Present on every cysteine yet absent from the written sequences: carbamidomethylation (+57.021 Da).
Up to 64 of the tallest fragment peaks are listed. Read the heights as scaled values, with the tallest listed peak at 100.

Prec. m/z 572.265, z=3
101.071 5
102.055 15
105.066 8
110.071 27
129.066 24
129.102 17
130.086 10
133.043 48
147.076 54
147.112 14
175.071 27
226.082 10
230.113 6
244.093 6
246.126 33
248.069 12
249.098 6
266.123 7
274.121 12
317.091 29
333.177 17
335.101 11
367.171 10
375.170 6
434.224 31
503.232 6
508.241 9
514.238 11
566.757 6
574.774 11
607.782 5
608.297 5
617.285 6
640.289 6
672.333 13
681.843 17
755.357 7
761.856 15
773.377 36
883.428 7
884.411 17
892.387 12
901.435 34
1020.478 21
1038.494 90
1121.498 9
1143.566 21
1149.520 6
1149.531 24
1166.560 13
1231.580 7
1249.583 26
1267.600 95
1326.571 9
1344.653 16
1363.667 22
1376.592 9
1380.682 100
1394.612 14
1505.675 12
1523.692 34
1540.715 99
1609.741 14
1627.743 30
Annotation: y1+ 147.112, y3+ 333.177, y4+ 434.224, y6+ 672.333, y7+ 773.377, y8+ 901.435, y9+ 1038.494, y10+ 1166.560, y11+ 1267.600, y12+ 1380.682, y13+ 1540.715, y14+ 1627.743, b2+ 175.071, b3+ 335.101, y1-H2O+ 129.102, y1-NH3+ 130.086, y8-H2O+ 883.428, y8-NH3+ 884.411, y9-H2O+ 1020.478, y10-NH3+ 1149.531, y10-H2O++ 574.774, y11-H2O+ 1249.583, y12-NH3+ 1363.667, y12-H2O++ 681.843, y13-NH3+ 1523.692, y13-H2O++ 761.856, y14-H2O+ 1609.741, b3-H2O+ 317.091, a2+ 147.076, int(TQ) 230.113, int(CL-CO) 246.126, int(SC) 248.069, int(QH) 266.123, int(CL) 274.121, int(TQH) 367.171, int(CLT) 375.170, immonium Q 101.071, immonium E 102.055, immonium H 110.071, immonium C(cam) 133.043
Sequences that fit:
1. SSCLTQHQTTHTGEK	secure
Modifications: only the fixed ones
Molecular formula: C68H111N23O27S
Calculated monoisotopic mass: 1713.7740 Da
Bonds covered: 12 of 14
Stretches of unproven order: T10-H11, G13-E14

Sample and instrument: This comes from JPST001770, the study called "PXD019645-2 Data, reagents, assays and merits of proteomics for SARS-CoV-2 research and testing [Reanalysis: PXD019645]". The peptides come from proteins digested with trypsin. For these measurements the instrument was Orbitrap Fusion Lumos.